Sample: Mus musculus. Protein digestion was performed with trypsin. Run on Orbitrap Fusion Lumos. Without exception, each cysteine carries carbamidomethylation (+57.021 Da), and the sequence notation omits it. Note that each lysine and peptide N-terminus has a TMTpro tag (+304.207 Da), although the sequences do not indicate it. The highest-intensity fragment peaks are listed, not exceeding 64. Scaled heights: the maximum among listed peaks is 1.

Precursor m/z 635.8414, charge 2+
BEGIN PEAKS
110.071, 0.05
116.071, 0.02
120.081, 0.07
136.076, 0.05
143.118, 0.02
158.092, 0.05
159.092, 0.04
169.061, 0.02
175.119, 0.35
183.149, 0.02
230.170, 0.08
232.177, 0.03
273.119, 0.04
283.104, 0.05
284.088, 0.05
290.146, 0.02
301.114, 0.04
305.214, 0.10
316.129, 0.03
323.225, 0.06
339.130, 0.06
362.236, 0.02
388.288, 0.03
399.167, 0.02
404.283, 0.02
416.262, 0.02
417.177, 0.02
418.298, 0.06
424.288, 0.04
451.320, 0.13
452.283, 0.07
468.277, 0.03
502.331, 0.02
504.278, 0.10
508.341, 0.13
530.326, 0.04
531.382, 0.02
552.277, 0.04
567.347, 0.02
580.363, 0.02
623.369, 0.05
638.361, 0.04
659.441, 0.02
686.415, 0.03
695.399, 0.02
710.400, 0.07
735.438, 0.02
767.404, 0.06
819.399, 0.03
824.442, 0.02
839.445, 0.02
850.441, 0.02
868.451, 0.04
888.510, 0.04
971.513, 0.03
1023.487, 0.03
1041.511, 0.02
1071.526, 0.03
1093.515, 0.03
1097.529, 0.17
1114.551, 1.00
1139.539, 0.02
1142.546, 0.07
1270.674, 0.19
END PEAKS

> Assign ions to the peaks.
- 120.081: F immonium
- 158.092: y1-17
- 159.092: W immonium
- 175.119: y1
- 273.119: y2-17
- 290.146: y2
- 305.214: cleaved tag
- 399.167: internal WET-18
- 417.177: internal WET
- 424.288: a1
- 452.283: b1
- 504.278: y4
- 638.361: b2
- 767.404: b3
- 819.399: y6
- 850.441: b4-18
- 868.451: b4
- 1270.674: precursor

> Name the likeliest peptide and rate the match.
FWETLDR
Est. probability: 0.99
Probably co-isolated: YVQELPLETDGALR [z=3] - y4 416.262, b2 567.347, b3 695.399, b4 824.442, y9 971.513